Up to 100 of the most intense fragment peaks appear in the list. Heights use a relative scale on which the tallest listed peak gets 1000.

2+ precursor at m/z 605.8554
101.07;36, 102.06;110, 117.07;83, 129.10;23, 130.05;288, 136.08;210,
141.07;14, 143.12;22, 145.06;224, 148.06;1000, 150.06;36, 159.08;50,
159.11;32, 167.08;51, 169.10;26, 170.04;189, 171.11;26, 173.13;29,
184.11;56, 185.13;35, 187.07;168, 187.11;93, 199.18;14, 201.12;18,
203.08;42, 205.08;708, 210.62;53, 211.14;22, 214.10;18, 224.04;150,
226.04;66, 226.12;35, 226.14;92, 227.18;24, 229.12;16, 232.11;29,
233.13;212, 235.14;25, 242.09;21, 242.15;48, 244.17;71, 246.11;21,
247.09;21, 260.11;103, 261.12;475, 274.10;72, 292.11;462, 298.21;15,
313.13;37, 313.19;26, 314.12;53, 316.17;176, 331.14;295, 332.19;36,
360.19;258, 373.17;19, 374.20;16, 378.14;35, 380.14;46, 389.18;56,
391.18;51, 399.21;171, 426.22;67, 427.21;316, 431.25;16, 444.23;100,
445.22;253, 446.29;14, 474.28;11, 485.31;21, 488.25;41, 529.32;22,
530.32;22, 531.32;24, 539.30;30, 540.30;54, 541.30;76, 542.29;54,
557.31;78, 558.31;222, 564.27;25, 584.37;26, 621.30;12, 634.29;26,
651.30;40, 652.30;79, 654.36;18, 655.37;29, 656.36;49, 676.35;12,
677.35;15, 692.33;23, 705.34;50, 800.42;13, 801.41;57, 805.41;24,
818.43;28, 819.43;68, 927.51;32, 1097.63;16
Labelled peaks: y2 +PK 244.17, y5 +AGL 485.31, y6 +V 584.37, y9 +DDI 927.51, y11 +GL 1097.63, b2 +LG 171.11, y1-H2O 129.10, y11-H2O^2+ 540.30, a2 143.12
Likeliest peptide: LGLDDIVAGLPK, probability 90%
PTMs: none
Calculated mass: 1209.6969 Da
Share of listed intensity explained: 3%
Source protein: Petrobactin-binding protein YclQ (yclQ, P94421)
Protein's organism: Bacillus subtilis
Measured neutral mass: 1209.696 Da

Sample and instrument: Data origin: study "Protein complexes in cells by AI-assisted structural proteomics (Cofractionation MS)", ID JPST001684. Biological source: Bacillus subtilis subsp. subtilis str. 168. The sample: strain: 168. Protein digestion was performed with trypsin. Spectra were acquired on Q Exactive.